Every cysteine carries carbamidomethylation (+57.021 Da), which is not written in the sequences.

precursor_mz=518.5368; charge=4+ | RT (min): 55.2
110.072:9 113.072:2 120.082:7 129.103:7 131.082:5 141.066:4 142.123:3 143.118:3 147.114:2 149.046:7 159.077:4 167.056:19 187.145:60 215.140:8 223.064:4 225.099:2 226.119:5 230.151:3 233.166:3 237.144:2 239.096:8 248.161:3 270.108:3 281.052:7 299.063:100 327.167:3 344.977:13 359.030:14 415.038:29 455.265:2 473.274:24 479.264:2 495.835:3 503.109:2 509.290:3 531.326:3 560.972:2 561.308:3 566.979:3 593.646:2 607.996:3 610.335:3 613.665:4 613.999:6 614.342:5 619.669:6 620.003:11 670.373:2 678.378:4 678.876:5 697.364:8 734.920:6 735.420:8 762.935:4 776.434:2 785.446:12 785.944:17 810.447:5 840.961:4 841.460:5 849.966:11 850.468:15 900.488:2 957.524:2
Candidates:
1. TIGTETLERLFLSHPQTK [0.99]
Modifications: none
Calculated monoisotopic mass: 2070.1110 Da
Matched intensity: 48%
Bonds covered: 13 of 17
Residues whose order the peaks leave open: T1-I2, E8-L10, P15-Q16
Labelled peaks: 147.114 (y(1)) | 248.161 (y(2)) | 473.274 (y(4)) | 610.335 (y(5)) | 697.364 (y(6)) | 810.447 (y(7)) | 957.524 (y(8)) | 479.264 (y(8)²⁺) | 678.378 (y(11)²⁺) | 734.920 (y(12)²⁺) | 785.446 (y(13)²⁺) | 849.966 (y(14)²⁺) | 566.979 (y(14)³⁺) | 900.488 (y(15)²⁺) | 619.669 (y(16)³⁺) | 215.140 (b(2)) | 129.103 (y(1)-H2O) | 230.151 (y(2)-H2O) | 455.265 (y(4)-H2O) | 776.434 (y(13)-H2O²⁺) | 840.961 (y(14)-H2O²⁺) | 841.460 (y(14)-NH3²⁺) | 678.876 (b(12)-H2O²⁺) | 187.145 (a(2)) | 327.167 (int(PQT)) | 110.072 (imm H) | 120.082 (imm F) | 620.003 (y(16)³⁺ M+1) | 735.420 (y(12)²⁺ M+1) | 785.944 (y(13)²⁺ M+1) | 850.468 (y(14)²⁺ M+1)

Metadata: The sample was taken from Homo sapiens. Dissociation method: HCD.